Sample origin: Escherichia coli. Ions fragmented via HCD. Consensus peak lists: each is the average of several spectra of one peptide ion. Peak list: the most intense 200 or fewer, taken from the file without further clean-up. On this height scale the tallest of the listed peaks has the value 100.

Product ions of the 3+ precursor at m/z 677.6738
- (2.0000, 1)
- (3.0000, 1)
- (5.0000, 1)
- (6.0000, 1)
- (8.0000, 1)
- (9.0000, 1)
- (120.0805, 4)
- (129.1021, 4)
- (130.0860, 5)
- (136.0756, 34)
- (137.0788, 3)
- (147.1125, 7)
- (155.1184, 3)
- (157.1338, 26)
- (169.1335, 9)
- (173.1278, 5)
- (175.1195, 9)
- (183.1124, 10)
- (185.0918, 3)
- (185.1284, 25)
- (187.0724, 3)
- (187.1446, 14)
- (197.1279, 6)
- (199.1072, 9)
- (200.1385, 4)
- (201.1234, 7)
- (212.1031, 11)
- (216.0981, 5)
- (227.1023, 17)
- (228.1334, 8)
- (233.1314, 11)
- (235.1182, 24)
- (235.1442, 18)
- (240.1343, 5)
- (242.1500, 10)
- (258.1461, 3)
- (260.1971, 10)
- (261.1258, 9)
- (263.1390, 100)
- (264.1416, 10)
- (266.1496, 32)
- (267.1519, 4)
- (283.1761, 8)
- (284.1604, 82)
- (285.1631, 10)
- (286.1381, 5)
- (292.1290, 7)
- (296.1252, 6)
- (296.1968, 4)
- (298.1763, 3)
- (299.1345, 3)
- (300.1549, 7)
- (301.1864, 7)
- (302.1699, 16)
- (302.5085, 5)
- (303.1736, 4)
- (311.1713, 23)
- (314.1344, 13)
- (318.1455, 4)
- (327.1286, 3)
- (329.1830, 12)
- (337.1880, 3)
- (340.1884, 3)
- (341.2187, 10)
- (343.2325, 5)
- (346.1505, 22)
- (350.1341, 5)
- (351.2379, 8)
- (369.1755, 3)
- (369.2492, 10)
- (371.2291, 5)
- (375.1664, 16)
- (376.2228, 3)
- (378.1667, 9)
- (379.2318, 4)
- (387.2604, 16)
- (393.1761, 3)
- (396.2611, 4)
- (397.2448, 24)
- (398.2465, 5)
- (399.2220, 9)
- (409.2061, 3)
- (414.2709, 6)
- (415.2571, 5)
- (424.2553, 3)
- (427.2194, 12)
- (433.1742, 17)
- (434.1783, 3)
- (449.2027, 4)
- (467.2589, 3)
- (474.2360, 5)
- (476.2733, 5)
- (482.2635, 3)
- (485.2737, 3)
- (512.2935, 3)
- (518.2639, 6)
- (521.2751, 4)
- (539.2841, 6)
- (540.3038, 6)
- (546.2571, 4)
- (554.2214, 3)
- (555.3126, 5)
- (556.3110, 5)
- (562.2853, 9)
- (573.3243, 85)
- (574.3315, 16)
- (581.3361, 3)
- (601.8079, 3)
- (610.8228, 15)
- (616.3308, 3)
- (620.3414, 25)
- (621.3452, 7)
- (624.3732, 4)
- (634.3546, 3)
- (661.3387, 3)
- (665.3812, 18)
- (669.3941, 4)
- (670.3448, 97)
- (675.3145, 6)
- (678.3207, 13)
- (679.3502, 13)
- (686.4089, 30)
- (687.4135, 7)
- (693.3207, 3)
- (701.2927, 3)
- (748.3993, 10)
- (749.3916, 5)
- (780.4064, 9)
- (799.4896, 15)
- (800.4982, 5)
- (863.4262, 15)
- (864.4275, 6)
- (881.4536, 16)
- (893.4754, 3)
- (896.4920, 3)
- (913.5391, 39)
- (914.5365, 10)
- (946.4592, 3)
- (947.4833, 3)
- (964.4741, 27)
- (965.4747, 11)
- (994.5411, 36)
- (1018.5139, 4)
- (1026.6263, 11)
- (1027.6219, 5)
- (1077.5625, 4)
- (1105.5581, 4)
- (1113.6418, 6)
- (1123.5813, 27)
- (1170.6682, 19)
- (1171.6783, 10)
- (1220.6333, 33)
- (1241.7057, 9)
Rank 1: VYDALYQTITN(+0.98)GAPNYVK (confidence 98%)
Chemical formula: C93H139N21O30
Theoretical neutral mass: 2029.9997 Da
Explained intensity: 19%
Bonds covered: 10 of 17
Identified fragments:
- 147.1125: y1
- 620.3414: y5
- 748.3993: y7
- 863.4262: y8
- 964.4741: y9
- 1077.5625: y10
- 539.2841: y10²⁺
- 263.1390: b2
- 378.1667: b3
- 449.2027: b4
- 562.2853: b5
- 129.1021: y1-H2O
- 130.0860: y1-NH3
- 946.4592: y9-H2O
- 235.1442: a2
- 136.0756: Imm-Y
- 137.0788: Imm-Y iso1
- 264.1416: b2 iso1
- 621.3452: y5 iso1
- 749.3916: y7 iso1
- 864.4275: y8 iso1
- 965.4747: y9 iso1